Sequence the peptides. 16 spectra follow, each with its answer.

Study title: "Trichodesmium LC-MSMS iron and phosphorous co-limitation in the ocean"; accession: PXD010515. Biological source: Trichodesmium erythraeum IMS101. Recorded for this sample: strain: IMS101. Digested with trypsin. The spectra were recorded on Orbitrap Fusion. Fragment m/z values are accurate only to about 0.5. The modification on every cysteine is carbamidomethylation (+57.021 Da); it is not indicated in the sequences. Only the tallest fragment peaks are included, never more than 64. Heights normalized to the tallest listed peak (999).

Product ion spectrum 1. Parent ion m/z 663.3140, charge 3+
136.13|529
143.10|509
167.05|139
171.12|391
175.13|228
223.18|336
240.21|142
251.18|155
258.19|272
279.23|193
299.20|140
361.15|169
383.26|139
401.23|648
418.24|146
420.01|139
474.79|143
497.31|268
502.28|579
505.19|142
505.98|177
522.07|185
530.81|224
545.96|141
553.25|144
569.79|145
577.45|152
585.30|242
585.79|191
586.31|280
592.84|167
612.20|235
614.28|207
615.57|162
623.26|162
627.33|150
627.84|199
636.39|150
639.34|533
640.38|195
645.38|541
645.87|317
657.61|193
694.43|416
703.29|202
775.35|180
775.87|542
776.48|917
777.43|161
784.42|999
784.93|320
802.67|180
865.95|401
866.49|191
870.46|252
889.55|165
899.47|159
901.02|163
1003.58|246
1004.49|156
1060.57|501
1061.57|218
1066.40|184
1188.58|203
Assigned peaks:
175.13 y1
401.23 y3
502.28 y4
639.34 y5
776.48 y6
889.55 y7
1003.58 y8
1060.57 y9
530.81 y9^2+
1188.58 y10
645.38 y11^2+
784.42 y13^2+
865.95 y14^2+
171.12 b2
258.19 b3
383.26 y3-18
240.21 b3-18
143.10 a2
657.61 parent-18^3+
136.13 imm Y
640.38 y5 M+1
777.43 y6 M+1
1004.49 y8 M+1
1061.57 y9 M+1
Sequence: GLSYYDTQGNIHHTPER, 99%
Mods: none
Monoisotopic mass: 1986.9184 Da
Backbone bonds with an ion: 13 of 16
Protein: Radical SAM (Tery_4964, Q10V46)
Observed mass: 1986.920 Da

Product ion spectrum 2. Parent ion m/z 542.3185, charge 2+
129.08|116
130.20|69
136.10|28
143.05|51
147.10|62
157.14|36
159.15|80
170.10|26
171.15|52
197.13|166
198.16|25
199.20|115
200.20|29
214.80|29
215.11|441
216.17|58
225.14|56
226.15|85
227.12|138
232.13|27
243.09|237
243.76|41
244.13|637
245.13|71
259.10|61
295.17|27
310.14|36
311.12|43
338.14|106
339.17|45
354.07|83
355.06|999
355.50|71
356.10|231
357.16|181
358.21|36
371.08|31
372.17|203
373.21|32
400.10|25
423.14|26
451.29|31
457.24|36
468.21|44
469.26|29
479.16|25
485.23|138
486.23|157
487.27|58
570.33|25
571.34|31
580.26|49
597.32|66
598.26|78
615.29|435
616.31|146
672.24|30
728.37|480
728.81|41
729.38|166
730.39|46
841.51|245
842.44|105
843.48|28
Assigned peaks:
147.10 y1
244.13 y2
357.16 y3
486.23 y4
615.29 y5
728.37 y6
841.51 y7
243.09 b2
129.08 y1-18
226.15 y2-18
227.12 y2-17
468.21 y4-18
597.32 y5-18
225.14 b2-18
338.14 b3-18
451.29 b4-18
580.26 b5-18
215.11 a2
570.33 a5
358.21 y3 M+1
487.27 y4 M+1
616.31 y5 M+1
842.44 y7 M+1
Sequence: ELLLEELPK, 99%
Mods: none
Monoisotopic mass: 1082.6223 Da
Backbone bonds with an ion: 7 of 8
Protein: Uncharacterized protein (Tery_4957, Q10V53)
Observed mass: 1082.622 Da

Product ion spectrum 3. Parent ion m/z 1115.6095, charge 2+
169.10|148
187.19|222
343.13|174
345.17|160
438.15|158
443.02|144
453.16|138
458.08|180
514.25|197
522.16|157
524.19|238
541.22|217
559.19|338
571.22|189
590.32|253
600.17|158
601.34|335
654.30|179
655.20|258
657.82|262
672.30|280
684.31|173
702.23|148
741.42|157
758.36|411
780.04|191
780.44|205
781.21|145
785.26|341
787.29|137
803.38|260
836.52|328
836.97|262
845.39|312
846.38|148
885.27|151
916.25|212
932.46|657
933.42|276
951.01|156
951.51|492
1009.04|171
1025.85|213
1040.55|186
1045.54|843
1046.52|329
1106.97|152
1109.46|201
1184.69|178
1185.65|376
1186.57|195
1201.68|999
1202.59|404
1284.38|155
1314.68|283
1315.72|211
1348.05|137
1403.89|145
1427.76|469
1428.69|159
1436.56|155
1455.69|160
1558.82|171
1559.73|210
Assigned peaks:
345.17 y3
672.30 y6
932.46 y8
1045.54 y9
1185.65 b12
1558.82 b15
780.04 b15^2+
654.30 y6-18
684.31 b7-17
541.22 b5-18 or y5-18
559.19 b5 or y5
836.52 y16^2+ or b16^2+
933.42 y8 M+1
1046.52 y9 M+1
1186.57 b12 M+1
Sequence: DKDSIAAANELGLIM[Oxidation]ILTGIR, 90%
Mods: oxidation on M15
Monoisotopic mass: 2229.2039 Da
Backbone bonds with an ion: 4 of 20
Protein: Bifunctional purine biosynthesis protein PurH (purH, Q116T4)
Observed mass: 2229.204 Da

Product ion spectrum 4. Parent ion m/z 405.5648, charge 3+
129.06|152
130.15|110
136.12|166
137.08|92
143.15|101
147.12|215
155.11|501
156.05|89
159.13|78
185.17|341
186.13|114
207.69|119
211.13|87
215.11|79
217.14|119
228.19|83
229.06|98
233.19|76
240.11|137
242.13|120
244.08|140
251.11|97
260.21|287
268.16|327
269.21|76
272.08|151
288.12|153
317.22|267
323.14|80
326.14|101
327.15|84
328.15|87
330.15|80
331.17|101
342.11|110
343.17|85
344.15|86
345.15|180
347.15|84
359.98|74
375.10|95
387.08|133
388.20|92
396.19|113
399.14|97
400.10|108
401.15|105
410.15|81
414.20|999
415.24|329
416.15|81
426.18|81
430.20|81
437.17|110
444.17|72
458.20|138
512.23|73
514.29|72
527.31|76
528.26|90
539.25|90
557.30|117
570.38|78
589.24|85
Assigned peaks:
147.12 y1
260.21 y2
317.22 y3
159.13 y3^2+
414.20 y4
527.31 y5
557.30 b6
129.06 y1-18
185.17 a2
415.24 y4 M+1
Sequence: VITDAGMIPGIK, 98%
Mods: none
Monoisotopic mass: 1213.6740 Da
Backbone bonds with an ion: 6 of 11
Protein: Probable fructose-bisphosphate aldolase class 1 (Tery_1687, Q114W6)
Observed mass: 1213.673 Da

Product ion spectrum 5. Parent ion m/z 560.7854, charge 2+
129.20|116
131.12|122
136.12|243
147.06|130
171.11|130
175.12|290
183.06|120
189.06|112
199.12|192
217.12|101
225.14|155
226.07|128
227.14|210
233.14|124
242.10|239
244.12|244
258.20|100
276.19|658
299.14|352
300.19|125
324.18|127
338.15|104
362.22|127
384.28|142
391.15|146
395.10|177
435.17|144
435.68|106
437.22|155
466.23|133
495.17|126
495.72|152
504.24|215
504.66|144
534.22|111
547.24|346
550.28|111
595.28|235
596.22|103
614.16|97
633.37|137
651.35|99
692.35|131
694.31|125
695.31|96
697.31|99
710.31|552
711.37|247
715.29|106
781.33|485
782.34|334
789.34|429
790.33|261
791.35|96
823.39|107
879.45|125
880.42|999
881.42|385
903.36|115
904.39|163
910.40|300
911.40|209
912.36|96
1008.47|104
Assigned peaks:
175.12 y1
466.23 y4
595.28 y5
694.31 y6
781.33 y7
391.15 y7^2+
910.40 y8
504.24 y9^2+
183.06 a2
596.22 y5 M+1
911.40 y8 M+1
Sequence: LPESVEFSGR, 90%
Mods: none
Monoisotopic mass: 1119.5560 Da
Backbone bonds with an ion: 7 of 9
Protein: Leucine--tRNA ligase (leuS, Q114V5)
Observed mass: 1119.556 Da

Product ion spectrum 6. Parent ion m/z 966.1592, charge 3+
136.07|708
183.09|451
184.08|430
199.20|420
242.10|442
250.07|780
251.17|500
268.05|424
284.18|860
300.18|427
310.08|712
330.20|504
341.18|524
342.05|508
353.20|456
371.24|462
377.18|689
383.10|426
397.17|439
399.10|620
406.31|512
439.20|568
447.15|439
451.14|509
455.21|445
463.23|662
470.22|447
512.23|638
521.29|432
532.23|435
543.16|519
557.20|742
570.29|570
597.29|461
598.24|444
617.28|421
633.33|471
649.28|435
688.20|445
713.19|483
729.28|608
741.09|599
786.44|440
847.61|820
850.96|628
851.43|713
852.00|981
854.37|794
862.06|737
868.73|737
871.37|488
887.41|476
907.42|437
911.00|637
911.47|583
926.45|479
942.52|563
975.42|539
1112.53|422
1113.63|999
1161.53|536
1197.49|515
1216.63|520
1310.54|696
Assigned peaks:
310.08 y2
570.29 y4
1197.49 y9
1310.54 y10
862.06 y14^2+
1161.53 y20^2+
463.23 b4
250.07 a2
136.07 imm Y
Sequence: NYQGISTLISPSTSHIQQANWFLYK, 90%
Mods: none
Monoisotopic mass: 2895.4555 Da
Backbone bonds with an ion: 7 of 24
Protein: Amino acid adenylation domain (Tery_2968, Q110E8)
Observed mass: 2895.456 Da

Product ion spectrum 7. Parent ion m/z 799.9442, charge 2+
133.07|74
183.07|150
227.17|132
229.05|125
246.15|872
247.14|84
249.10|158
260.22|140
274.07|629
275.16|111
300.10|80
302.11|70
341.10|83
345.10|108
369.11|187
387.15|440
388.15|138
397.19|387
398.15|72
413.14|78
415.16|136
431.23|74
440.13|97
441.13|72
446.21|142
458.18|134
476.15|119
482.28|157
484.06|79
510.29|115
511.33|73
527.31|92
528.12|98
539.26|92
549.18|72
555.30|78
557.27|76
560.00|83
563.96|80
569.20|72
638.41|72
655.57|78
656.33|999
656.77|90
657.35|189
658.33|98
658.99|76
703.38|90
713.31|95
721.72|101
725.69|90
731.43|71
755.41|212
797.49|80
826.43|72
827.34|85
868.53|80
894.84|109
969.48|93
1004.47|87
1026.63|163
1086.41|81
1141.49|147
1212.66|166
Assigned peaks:
260.22 y2
446.21 y4
656.33 y6
755.41 y7
868.53 y8
969.48 y9
1026.63 y10
1141.49 y11
1212.66 y12
274.07 b2
387.15 b3
458.18 b4
731.43 b7
638.41 y6-18
369.11 b3-18
440.13 b4-18
555.30 b5-18
713.31 b7-18
826.43 b8-18
133.07 a1
246.15 a2
388.15 b3 M+1
Sequence: CLLADGTIVPLADIK, 99%
Mods: only the fixed ones
Monoisotopic mass: 1597.8749 Da
Backbone bonds with an ion: 10 of 14
Protein: Sulfotransferase (Tery_1481, Q115Q4)
Observed mass: 1597.874 Da

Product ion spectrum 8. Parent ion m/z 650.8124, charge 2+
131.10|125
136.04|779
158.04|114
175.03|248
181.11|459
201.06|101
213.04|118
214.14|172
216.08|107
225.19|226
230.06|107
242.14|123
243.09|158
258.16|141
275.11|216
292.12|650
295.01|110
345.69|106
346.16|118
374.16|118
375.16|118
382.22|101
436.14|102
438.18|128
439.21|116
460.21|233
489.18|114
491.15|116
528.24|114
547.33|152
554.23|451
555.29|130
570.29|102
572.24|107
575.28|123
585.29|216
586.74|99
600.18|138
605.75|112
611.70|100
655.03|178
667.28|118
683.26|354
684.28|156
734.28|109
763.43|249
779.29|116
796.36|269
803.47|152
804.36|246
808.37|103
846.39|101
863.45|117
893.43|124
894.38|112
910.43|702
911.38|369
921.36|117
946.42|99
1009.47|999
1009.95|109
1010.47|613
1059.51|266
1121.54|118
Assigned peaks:
175.03 y1
554.23 y4
683.26 y5
796.36 y6
910.43 y7
1009.47 y8
292.12 b2
158.04 y1-17
779.29 y6-17
275.11 b2-17
374.16 b3-17 or y3-17
893.43 b7-17 or y7-17
555.29 y4 M+1
684.28 y5 M+1
911.38 y7 M+1
Sequence: YQVNLEYSER, 99%
Mods: none
Monoisotopic mass: 1299.6095 Da
Backbone bonds with an ion: 6 of 9
Protein: Ppx/GppA phosphatase (Tery_0231, Q119V5)
Observed mass: 1299.610 Da

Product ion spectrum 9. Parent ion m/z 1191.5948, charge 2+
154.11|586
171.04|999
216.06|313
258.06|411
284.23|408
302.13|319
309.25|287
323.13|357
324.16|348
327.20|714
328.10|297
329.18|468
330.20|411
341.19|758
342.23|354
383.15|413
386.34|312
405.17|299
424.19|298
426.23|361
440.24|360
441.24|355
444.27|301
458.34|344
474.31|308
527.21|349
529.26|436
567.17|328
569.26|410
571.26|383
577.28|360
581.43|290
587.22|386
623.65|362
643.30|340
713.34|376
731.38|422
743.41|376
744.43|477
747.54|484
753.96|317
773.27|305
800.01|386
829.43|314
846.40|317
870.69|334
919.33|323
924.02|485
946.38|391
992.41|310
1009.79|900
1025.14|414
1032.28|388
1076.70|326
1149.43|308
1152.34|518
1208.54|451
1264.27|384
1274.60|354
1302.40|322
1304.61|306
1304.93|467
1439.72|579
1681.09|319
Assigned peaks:
529.26 y5
643.30 y6
744.43 y7
992.41 y9
258.06 b3
444.27 b5
426.23 b5-18
743.41 b8-18
Sequence: GVTVSFLGGELDSQTFTNPADVK, 90%
Mods: none
Monoisotopic mass: 2381.1751 Da
Backbone bonds with an ion: 6 of 22
Protein: Photosystem II CP47 reaction center protein (psbB, Q10VU0)
Observed mass: 2381.175 Da

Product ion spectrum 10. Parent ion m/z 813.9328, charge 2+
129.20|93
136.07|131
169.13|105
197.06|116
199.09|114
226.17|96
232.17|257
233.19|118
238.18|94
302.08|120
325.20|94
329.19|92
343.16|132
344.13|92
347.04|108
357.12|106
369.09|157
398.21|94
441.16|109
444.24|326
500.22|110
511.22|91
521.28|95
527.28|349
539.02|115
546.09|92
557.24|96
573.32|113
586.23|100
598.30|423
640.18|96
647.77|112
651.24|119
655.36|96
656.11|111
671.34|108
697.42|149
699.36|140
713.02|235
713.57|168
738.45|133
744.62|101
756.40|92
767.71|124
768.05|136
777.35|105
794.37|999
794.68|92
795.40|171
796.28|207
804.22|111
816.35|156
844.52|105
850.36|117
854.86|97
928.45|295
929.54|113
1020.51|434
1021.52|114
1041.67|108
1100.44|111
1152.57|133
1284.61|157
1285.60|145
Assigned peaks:
232.17 y2
347.04 y3
444.24 y4
928.45 y8
1041.67 y9
521.28 y9^2+
1284.61 y11
756.40 y13^2+
343.16 b3
586.23 b5
699.36 b6
329.19 y3-18
1152.57 y10-17
226.17 b2-18
325.20 b3-18
441.16 b4-17
794.37 b7-18
671.34 a6
929.54 y8 M+1
1285.60 y11 M+1
Sequence: DKVDQIIGWKPDGR, 99%
Mods: none
Monoisotopic mass: 1625.8526 Da
Backbone bonds with an ion: 7 of 13
Protein: Aminotransferase, class V (Tery_0185, Q119Z8)
Observed mass: 1625.851 Da

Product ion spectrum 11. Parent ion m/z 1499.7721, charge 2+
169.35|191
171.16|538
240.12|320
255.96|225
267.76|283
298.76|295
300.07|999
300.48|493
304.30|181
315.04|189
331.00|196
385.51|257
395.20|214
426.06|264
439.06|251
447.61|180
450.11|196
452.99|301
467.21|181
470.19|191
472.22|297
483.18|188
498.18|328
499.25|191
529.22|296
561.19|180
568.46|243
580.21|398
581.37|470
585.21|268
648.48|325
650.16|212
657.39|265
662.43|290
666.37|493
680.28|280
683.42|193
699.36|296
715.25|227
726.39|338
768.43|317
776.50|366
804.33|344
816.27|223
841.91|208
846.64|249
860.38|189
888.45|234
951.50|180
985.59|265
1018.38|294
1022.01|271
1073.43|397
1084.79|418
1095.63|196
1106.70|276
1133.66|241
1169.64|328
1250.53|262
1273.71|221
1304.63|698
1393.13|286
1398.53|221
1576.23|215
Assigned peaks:
498.18 y4
726.39 y6
1304.63 y11
171.16 b2
300.07 b3
581.37 b6
680.28 b7
951.50 y8-18
395.20 b4-18
662.43 b7-18
776.50 b9-18
1095.63 a12
Sequence: AVEIPAVGGDTIWANTVTAYQDMPIPLR, 90%
Mods: none
Monoisotopic mass: 2997.5270 Da
Backbone bonds with an ion: 7 of 27
Protein: Taurine dioxygenase (Tery_3110, Q10ZT1)
Observed mass: 2997.530 Da

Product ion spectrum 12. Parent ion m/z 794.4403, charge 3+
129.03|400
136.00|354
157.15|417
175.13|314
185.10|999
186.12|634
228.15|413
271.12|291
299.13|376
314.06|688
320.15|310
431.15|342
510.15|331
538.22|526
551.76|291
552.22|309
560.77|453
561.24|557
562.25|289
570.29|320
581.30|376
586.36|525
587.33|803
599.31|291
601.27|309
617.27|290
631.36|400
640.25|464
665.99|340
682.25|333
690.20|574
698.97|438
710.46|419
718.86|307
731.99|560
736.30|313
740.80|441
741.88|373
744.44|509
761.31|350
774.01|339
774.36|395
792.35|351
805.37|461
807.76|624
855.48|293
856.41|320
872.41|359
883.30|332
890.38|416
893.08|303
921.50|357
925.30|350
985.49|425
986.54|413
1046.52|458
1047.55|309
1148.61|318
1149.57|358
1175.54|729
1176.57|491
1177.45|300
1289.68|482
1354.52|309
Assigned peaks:
631.36 y6
744.44 y7
985.49 y9
1148.61 y10
682.25 y12^2+
807.76 y14^2+
185.10 b2
314.06 b3
271.12 b5^2+
561.24 b10^2+
617.27 b11^2+
698.97 b12^2+
129.03 y1-18
228.15 y2-18
855.48 y8-17
551.76 b10-18^2+
157.15 a2
872.41 y8 or y15^2+
136.00 imm Y
Sequence: ALEVKPEDHTLYLQLGNTLVK, 99%
Mods: none
Monoisotopic mass: 2380.3002 Da
Backbone bonds with an ion: 10 of 20
Protein: Glycosyl transferase, family 2 (Tery_2707, Q111C8)
Observed mass: 2380.299 Da

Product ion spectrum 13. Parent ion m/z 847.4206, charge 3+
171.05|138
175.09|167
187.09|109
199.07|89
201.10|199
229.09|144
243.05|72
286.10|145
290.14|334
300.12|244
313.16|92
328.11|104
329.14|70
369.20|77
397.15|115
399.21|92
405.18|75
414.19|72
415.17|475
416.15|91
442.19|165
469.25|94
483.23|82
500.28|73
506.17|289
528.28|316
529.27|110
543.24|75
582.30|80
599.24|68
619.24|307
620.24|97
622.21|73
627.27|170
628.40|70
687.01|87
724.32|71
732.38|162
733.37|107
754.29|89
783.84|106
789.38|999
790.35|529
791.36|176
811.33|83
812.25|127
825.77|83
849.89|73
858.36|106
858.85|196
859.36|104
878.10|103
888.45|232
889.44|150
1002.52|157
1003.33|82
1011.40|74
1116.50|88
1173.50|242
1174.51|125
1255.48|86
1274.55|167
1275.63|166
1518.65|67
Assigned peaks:
175.09 y1
290.14 y2
405.18 y3
506.17 y4
619.24 y5
732.38 y6
789.38 y7
888.45 y8
1002.52 y9
1116.50 y10
1173.50 y11
1274.55 y12
858.85 y16^2+
229.09 b2
286.10 b3
415.17 b4
528.28 b5
627.27 b6
724.32 b7
397.15 b4-18
201.10 a2
500.28 a5
599.24 a6
416.15 b4 M+1
529.27 b5 M+1
620.24 y5 M+1
628.40 b6 M+1
790.35 y7 M+1
889.44 y8 M+1
1003.33 y9 M+1
1174.51 y11 M+1
1275.63 y12 M+1
Sequence: DLGELVPTPTNETGNNVGLLTDDR, 99%
Mods: none
Monoisotopic mass: 2539.2402 Da
Backbone bonds with an ion: 19 of 23
Protein: Peptidase-like (Tery_1892, Q114C6)
Observed mass: 2539.240 Da

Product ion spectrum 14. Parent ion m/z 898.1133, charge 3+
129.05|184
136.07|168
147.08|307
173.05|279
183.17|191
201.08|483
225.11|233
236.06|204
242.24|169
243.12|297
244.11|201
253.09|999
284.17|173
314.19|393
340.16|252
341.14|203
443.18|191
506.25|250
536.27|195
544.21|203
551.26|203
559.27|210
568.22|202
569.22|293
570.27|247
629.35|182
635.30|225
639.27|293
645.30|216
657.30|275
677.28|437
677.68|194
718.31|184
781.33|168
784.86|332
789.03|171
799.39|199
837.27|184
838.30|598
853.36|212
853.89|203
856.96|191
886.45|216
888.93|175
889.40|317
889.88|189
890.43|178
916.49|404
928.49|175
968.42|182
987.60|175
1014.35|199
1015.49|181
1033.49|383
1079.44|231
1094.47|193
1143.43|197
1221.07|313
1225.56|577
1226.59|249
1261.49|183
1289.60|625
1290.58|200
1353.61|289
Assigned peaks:
147.08 y1
506.25 y4
635.30 y5
916.49 y8
987.60 y9
1221.07 y21^2+
1289.60 y22^2+
253.09 b2
1033.49 b9
853.36 b14^2+
888.93 b15^2+
1094.47 b19^2+
129.05 y1-18
242.24 y2-18
243.12 y2-17
225.11 a2
136.07 imm Y
Sequence: DHPNDLELVHEYDQAPALEFVIK, 90%
Mods: none
Monoisotopic mass: 2691.3180 Da
Backbone bonds with an ion: 8 of 22
Protein: PBS lyase HEAT-like repeat (Tery_0990, Q117F4)
Observed mass: 2691.318 Da

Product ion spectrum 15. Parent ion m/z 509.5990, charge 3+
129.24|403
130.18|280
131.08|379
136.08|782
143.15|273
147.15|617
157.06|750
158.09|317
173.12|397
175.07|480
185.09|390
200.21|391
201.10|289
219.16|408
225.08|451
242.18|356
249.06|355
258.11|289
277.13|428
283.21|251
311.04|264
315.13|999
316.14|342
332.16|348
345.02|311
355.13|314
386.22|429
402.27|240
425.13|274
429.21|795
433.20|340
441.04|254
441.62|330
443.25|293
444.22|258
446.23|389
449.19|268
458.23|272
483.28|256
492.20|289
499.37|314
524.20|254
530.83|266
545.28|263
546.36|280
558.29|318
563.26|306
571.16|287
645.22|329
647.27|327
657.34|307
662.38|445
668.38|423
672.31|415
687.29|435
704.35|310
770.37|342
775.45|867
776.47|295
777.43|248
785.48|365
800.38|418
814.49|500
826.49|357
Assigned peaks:
147.15 y1
429.21 y4
814.49 y7
563.26 y9^2+
672.31 y11^2+
185.09 b2
258.11 y2-17
157.06 a2
332.16 y3 or b3
136.08 imm Y
Sequence: ALFAYM[Oxidation]FTHPGKK, 99%
Mods: oxidation on M6
Monoisotopic mass: 1525.7752 Da
Backbone bonds with an ion: 5 of 12
Protein: 1,4-alpha-glucan branching enzyme GlgB (glgB, Q114I1)
Observed mass: 1525.775 Da

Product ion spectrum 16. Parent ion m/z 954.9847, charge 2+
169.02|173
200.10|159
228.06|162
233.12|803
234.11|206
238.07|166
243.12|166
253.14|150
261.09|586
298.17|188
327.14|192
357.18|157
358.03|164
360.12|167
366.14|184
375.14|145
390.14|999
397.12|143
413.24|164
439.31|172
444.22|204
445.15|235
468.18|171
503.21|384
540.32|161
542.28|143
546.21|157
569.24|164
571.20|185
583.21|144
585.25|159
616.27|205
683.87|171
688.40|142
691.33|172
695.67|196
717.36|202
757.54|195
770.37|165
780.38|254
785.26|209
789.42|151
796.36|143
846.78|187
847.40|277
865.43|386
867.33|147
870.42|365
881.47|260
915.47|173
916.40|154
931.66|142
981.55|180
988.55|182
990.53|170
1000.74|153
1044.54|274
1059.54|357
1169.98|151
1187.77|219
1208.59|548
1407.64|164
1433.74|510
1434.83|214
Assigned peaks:
915.47 y8
1044.54 y9
881.47 y15^2+
261.09 b2
390.14 b3
503.21 b4
865.43 b7
847.40 b7-18
233.12 a2
546.21 a5
243.12 b2-18 or y2-17
Sequence: M[Oxidation]IELAQYEAQDELVLK, 90%
Mods: oxidation on M1
Monoisotopic mass: 1907.9550 Da
Backbone bonds with an ion: 6 of 15
Protein: Glycoside hydrolase, family 57 (Tery_0045, Q11AB3)
Observed mass: 1907.955 Da